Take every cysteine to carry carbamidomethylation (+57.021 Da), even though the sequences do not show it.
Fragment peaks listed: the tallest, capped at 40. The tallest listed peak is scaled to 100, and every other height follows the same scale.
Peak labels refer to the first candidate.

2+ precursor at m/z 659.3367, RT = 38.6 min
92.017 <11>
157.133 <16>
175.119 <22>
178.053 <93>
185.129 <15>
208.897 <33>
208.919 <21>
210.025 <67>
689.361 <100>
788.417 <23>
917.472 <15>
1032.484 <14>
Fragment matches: 175.12 = y1, 689.36 = y7, 788.42 = y8, 917.47 = y9, 1032.48 = y10, 185.13 = b2, 157.13 = a2
Assignment: ALTDEVGAAVTDR
How sure: confident
Monoisotopic mass: 1316.6572 Da
Share of listed intensity explained: 48%
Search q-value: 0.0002
Source protein: Amino acid adenylation and esterase domain-containing protein (RAM_32015, A0A9R0UBJ5)
Location: 283-295
Organism: Amycolatopsis mediterranei

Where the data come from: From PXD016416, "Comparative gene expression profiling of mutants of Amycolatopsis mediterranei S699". Taxon: Amycolatopsis mediterranei S699. Experimental condition: material: cells. Proteins were proteolysed with trypsin. Run on Q Exactive.